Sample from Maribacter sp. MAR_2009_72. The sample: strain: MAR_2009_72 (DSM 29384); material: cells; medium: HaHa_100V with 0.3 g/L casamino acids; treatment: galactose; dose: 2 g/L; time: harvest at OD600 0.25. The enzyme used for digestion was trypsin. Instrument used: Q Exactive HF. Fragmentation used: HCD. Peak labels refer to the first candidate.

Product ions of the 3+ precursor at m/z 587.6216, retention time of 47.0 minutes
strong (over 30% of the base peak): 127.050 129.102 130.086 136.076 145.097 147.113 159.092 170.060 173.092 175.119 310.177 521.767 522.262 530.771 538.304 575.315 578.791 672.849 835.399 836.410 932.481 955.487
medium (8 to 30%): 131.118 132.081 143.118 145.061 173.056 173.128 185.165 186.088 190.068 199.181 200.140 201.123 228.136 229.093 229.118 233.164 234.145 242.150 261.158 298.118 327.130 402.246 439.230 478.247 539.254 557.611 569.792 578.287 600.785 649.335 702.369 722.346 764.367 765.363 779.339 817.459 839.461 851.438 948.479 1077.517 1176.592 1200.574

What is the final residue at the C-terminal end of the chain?
Lysine, K.

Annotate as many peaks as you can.
129.10 y1-18, 130.09 y1-17, 145.06 a2, 147.11 y1, 173.06 b2, 649.34 y5, 702.37 y12^2, 764.37 y6, 835.40 y7, 836.41 y7 13C, 948.48 y8, 1077.52 y9, 1176.59 y10

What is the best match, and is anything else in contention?
GDGQNIVEIADKDMQK (prob. 99%)

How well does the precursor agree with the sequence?
Calculated m/z 587.6210 implies an error of +1.1 ppm.